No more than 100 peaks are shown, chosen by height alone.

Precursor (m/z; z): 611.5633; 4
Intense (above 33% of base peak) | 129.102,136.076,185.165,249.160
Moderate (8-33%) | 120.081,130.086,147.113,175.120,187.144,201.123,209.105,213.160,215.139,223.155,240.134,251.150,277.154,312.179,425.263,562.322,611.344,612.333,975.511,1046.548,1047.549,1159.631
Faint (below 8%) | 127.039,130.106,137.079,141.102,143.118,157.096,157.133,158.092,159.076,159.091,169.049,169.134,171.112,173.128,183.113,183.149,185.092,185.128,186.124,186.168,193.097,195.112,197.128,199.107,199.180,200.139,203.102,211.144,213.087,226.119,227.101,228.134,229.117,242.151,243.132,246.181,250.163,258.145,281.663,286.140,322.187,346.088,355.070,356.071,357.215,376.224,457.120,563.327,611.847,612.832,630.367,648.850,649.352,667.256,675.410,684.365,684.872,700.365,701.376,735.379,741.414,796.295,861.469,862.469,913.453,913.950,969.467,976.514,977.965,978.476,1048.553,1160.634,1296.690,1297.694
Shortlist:
1. VLYLEDDDIAHIANGELHIHR (prob. 99%)
Modifications: none
Elemental formula: C108H167N31O34
Calculated mass: 2442.2292 Da
Intensity explained: 44%
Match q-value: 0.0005
Measured neutral mass: 2442.224 Da
Peak annotations: 136.076 -> imm. Y, 137.079 -> imm. Y isotope, 158.092 -> y1-NH3+, 175.120 -> y1+, 185.165 -> a2+, 186.168 -> a2+ isotope, 213.160 -> b2+, 281.663 -> y4++, 312.179 -> y2+, 322.187 -> IAH internal, 346.088 -> DDD internal, 376.224 -> b3+, 425.263 -> y3+, 562.322 -> y4+, 563.327 -> y4+ isotope, 648.850 -> y11++, 649.352 -> y11++ isotope, 675.410 -> y5+, 684.365 -> y12++, 684.872 -> y12++ isotope, 861.469 -> y7+, 862.469 -> y7+ isotope, 913.453 -> y16++, 913.950 -> y16++ isotope, 969.467 -> y17-NH3++, 975.511 -> y8+, 976.514 -> y8+ isotope, 977.965 -> y17++, 1046.548 -> y9+, 1047.549 -> y9+ isotope, 1048.553 -> y9+ 2nd isotope, 1159.631 -> y10+, 1160.634 -> y10+ isotope, 1296.690 -> y11+, 1297.694 -> y11+ isotope

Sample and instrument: Proteolysis: trypsin. Instrument: Q Exactive, HCD.